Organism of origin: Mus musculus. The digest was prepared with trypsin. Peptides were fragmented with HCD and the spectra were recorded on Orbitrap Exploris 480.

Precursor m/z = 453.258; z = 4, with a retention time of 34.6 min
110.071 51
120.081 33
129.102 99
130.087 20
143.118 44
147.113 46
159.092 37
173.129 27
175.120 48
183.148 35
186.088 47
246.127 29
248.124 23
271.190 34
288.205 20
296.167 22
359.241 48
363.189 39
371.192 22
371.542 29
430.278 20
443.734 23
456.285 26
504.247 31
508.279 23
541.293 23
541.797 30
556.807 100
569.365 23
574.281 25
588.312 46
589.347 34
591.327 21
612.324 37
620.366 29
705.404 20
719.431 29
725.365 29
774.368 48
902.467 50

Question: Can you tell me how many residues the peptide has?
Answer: 16 residues.

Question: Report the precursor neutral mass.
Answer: M = (m/z − 1.00728) × 4 = 1809.003 Da.

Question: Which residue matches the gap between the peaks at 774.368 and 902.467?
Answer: The interval measures 128.099 and matches lysine (K), residue mass 128.095.

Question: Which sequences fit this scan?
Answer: IKDVIEPIKDNDAAIR
Match confidence: 0.99

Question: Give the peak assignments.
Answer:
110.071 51 n/a
120.081 33 n/a
129.102 99 n/a
130.087 20 n/a
143.118 44 n/a
147.113 46 n/a
159.092 37 n/a
173.129 27 n/a
175.120 48 y1+
183.148 35 n/a
186.088 47 n/a
246.127 29 n/a
248.124 23 n/a
271.190 34 n/a
288.205 20 y2+
296.167 22 n/a
359.241 48 y3+
363.189 39 n/a
371.192 22 int. DAAI
371.542 29 y10+++
430.278 20 y4+
443.734 23 n/a
456.285 26 b4+
504.247 31 n/a
508.279 23 y9++
541.293 23 n/a
541.797 30 n/a
556.807 100 y10++
569.365 23 b5+
574.281 25 n/a
588.312 46 n/a
589.347 34 n/a
591.327 21 n/a
612.324 37 y11-H2O++
620.366 29 n/a
705.404 20 n/a
719.431 29 n/a
725.365 29 n/a
774.368 48 y7+
902.467 50 y8+